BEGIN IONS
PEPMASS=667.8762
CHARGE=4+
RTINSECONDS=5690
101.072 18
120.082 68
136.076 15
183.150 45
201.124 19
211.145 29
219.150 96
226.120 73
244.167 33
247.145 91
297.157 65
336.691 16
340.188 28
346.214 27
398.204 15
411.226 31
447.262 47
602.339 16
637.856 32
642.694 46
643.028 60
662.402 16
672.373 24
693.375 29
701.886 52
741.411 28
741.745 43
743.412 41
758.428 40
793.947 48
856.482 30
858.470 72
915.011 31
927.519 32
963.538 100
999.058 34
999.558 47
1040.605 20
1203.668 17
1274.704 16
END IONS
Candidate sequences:
- VFVTPQAPLEAIQAYLAGHYRVPK (confidence 99%)
Modifications: none
Formula: C126H194N32O32
Mass error: +8.2 ppm
Matched intensity: 99%
Backbone bonds with an ion: 17 of 23
Protein's organism: Homo sapiens
Observed mass: 2667.476 Da
Peak assignments: y2 at 244.167, y5 at 662.402, y7 at 856.482, y8 at 927.519, y9 at 1040.605, y10 at 1203.668, y10++ at 602.339, y11 at 1274.704, y11++ at 637.856, y12++ at 701.886, y13++ at 758.428, y14++ at 793.947, y15++ at 858.470, y16++ at 915.011, y17++ at 963.538, y17+++ at 642.694, y18++ at 999.058, y20+++ at 741.411, b2 at 247.145, b3 at 346.214, b4 at 447.262, b6 at 672.373, b7 at 743.412, y12-NH3++ at 693.375, a2 at 219.150, PL-CO internal at 183.150, VT internal at 201.124, PL internal at 211.145, PQ internal at 226.120, PQA internal at 297.157, PLE internal at 340.188, TPQA internal at 398.204, APLE internal at 411.226, Imm-Q at 101.072, Imm-F at 120.082, Imm-Y at 136.076, y17+++ isotope at 643.028, y20+++ isotope at 741.745, y18++ isotope at 999.558

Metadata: This one is from Homo sapiens. Recorded for this sample: extract: whole proteome; method: triplex SILAC (light/medium/heavy), basic reversed-phase fractionation, Q Exactive; silac mix: light DMSO, medium lenalidomide 1 uM, heavy lenalidomide 10 uM; fraction: 15. Proteins were subjected to digestion with trypsin. The technique used to fragment the peptides was HCD.